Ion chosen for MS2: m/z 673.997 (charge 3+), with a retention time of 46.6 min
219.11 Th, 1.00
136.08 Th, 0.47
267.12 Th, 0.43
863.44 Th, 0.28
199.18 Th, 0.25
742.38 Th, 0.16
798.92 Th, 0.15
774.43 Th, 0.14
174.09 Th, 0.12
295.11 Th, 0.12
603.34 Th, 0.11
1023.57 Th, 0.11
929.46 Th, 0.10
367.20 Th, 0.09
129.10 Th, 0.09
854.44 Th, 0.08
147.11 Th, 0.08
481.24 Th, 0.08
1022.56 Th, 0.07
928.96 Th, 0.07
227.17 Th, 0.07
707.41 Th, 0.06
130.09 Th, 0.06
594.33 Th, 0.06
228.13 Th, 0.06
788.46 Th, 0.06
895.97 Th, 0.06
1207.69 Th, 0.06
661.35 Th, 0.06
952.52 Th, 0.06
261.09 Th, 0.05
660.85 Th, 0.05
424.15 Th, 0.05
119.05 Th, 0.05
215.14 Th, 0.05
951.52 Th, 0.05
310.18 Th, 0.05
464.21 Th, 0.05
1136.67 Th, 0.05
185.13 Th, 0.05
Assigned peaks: 147.11 is y_1+; 310.18 is y_2+; 367.20 is y_3+; 481.24 is y_4+; 594.33 is y_5+; 707.41 is y_6+; 603.34 is y_10++; 660.85 is y_11++; 742.38 is y_12++; 798.92 is y_13++; 863.44 is y_14++; 928.96 is y_15++; 295.11 is b_2+; 424.15 is b_3+; 129.10 is y_1-H2O+; 130.09 is y_1-NH3+; 464.21 is y_4-NH3+; 854.44 is y_14-H2O++; 267.12 is a_2+; 199.18 is int. LL-CO; 227.17 is int. LL; 228.13 is int. LN; 261.09 is int. ME; 136.08 is imm(Y); 661.35 is y_11++ iso1; 929.46 is y_15++ iso1
Assignment: YMELYDLNRDLLNGYK
Estimated confidence: 99%
Modifications: none | Chemical formula: C91H138N22O28S | Monoisotopic mass: 2018.9772 Da | Bonds covered: 12 of 15 | Source protein: BBSome complex member BBS2 (BBS2, Q9BXC9) | Organism: Homo sapiens | Order not shown by the fragments: L7-D10

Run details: The sample material stems from Homo sapiens. The protease here was trypsin. Fragmentation was carried out by HCD.